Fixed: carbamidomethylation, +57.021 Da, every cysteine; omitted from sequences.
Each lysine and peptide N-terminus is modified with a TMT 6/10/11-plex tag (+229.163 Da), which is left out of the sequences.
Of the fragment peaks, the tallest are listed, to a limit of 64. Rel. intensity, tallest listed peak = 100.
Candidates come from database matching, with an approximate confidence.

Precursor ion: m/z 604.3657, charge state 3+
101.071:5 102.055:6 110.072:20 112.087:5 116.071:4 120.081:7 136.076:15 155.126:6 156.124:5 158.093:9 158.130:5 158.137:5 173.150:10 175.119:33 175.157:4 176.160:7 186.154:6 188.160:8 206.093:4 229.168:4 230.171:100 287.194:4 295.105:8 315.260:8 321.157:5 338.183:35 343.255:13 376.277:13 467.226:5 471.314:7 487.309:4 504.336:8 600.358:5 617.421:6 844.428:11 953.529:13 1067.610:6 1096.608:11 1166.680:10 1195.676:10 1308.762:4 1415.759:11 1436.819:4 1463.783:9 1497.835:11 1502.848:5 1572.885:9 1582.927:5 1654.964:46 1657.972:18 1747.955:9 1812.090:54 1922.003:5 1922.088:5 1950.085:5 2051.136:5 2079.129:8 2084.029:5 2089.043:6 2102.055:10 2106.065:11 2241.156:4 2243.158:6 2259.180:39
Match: GFCKGSVIQK
Conf.: 0.55
Could also be: other, probability 0.45
Peaks accounted for:
101.07	imm(Q)
120.08	imm(F)
230.17	tag ion
287.19	b1
376.28	y1
487.31	y2-NH3
504.34	y2
617.42	y3

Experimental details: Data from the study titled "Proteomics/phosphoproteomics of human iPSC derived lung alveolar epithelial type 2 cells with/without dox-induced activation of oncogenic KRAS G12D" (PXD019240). Taxon: Homo sapiens. Recorded for this sample: strain: iPSC line with NKX2-1 GFP and SFTPC tdTomato reporters; material: iPSC-derived alveolar epithelial type 2 cells; genotype: doxycycline-inducible KRAS G12D in AAVS1; extract: whole proteome; tmt mix: doxycycline vs vehicle. Digestion: trypsin. The instrument was Q Exactive HF-X. Where isotope peaks gave a fragment's charge, it was converted to its singly charged m/z.